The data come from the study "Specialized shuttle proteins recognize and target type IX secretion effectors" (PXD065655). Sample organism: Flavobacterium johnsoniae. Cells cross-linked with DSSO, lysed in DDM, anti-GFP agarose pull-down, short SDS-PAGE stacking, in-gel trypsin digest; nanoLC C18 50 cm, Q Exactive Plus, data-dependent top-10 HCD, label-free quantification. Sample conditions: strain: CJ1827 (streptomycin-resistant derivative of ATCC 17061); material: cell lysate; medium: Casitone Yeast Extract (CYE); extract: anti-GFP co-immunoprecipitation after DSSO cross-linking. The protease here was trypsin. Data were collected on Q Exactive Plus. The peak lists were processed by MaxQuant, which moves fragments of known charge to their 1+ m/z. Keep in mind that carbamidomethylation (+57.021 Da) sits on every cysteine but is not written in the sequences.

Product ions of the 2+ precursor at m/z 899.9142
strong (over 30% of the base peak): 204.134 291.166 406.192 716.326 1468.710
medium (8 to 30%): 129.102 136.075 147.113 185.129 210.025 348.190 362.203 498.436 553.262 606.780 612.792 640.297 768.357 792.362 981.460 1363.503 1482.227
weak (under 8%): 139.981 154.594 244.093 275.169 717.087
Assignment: TNDPFDKNVQYDSAGK (99%)
Modifications: none
Chemical formula: C77H115N21O29
Calculated mass: 1797.8170 Da
Precursor mass error: -1.7 ppm
Intensity explained: 52%
Backbone bonds with an ion: 10 of 15
Precursor neutral mass: 1797.814 Da
Matched peaks: 147.113 -> y1 +K, 204.134 -> y2 +G, 275.169 -> y3 +A, 362.203 -> y4 +S, 640.297 -> y6 +YD, 768.357 -> y7 +Q, 981.460 -> y9 +NV, 612.792 -> y11 2+ +DK, 1468.710 -> y13 +PF, 792.362 -> y14 2+ +D, 129.102 -> y1-H2O, 136.075 -> immonium Y